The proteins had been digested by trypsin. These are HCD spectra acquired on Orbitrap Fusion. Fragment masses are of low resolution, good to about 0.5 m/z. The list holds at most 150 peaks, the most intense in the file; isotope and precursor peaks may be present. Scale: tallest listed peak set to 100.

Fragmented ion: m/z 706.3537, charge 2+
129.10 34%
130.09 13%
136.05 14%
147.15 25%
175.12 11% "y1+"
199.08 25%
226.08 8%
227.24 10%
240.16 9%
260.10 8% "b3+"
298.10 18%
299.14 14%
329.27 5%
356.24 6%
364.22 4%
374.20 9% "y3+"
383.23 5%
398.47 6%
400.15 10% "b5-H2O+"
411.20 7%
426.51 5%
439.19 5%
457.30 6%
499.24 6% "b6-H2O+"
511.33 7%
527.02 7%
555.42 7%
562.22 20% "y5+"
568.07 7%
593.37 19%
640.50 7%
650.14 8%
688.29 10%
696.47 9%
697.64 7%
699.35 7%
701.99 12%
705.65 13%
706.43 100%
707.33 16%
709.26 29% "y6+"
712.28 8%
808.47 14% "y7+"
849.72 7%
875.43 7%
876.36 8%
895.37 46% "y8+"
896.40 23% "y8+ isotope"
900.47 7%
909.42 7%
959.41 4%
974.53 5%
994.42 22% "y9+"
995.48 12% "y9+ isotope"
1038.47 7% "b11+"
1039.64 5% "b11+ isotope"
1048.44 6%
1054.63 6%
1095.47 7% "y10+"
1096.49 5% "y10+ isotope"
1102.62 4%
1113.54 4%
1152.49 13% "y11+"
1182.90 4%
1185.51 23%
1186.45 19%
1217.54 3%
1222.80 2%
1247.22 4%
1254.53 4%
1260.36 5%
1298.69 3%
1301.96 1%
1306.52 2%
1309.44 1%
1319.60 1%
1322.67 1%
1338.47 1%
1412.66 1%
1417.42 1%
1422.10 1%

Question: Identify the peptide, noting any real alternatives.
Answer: TGTGTVSVFGMQAR
Probability correct: 0.99